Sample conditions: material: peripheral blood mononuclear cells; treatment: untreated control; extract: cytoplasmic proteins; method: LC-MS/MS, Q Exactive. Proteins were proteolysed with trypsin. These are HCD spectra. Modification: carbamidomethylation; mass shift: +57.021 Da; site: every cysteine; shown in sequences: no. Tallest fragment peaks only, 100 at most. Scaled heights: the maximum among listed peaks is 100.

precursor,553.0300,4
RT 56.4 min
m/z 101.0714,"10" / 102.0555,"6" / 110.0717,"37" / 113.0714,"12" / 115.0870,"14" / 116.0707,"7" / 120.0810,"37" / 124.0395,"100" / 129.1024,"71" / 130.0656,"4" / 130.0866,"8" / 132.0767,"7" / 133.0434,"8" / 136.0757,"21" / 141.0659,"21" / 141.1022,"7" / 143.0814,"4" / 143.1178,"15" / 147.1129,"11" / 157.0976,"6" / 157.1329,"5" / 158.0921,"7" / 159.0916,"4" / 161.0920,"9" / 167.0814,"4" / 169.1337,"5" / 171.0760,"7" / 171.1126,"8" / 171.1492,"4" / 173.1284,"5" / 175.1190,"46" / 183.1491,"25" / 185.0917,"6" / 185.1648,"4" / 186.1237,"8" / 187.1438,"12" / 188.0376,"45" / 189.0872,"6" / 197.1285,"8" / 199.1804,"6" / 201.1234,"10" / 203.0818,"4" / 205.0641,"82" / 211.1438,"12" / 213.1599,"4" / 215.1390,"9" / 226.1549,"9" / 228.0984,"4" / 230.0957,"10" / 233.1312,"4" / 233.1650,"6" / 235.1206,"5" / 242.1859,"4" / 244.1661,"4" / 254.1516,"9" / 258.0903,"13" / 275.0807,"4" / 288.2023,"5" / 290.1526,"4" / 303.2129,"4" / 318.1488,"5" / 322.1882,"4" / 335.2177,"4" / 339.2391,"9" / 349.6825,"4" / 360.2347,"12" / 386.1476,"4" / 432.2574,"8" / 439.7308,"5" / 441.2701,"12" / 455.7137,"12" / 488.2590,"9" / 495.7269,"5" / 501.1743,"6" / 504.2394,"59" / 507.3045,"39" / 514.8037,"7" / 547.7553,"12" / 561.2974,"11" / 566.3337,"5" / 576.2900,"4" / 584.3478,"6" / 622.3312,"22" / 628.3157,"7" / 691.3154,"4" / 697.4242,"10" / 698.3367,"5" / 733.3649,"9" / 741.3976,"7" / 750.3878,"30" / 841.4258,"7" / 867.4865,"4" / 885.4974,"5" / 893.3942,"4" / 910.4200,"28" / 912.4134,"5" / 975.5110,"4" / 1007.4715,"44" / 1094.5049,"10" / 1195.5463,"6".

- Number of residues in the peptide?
  20 residues long.

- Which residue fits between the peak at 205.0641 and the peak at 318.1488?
  Measured gap 113.0847 versus residue mass 113.0841: a match to leucine or isoleucine (L/I).

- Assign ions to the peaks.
  175.1190 -> y_1 +R; 303.2129 -> y_2 +K; 360.2347 -> y_3 +G; 507.3045 -> y_4 +F; 622.3312 -> y_5 +D; 750.3878 -> y_6 +Q; 910.4200 -> y_7 +C; 455.7137 -> y_7^2+; 1007.4715 -> y_8 +P; 504.2394 -> y_8^2+; 1094.5049 -> y_9 +S; 547.7553 -> y_9^2+; 1195.5463 -> y_10 +T; 841.4258 -> y_15^2+; 205.0641 -> b_2 +GM[Oxidation]; 318.1488 -> b_3 +I; 158.0921 -> y_1-NH3; 733.3649 -> y_6-NH3; 893.3942 -> y_7-NH3; 495.7269 -> y_8-NH3^2+; 141.0659 -> b_2-CH4SO; 254.1516 -> b_3-CH4SO; 290.1526 -> a_3; 339.2391 -> internal PLK; 386.1476 -> internal PCQ; 501.1743 -> internal PCQD; 101.0714 -> imm. Q; 120.0810 -> imm. F; 133.0434 -> imm. C(cam)

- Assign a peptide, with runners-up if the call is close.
  GM[Oxidation]IPLKGSTLTSPCQDFGKR (90%)

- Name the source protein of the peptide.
  Pleckstrin (PLEK, P08567), residues 46 to 65.

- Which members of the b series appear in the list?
  b2 and b3.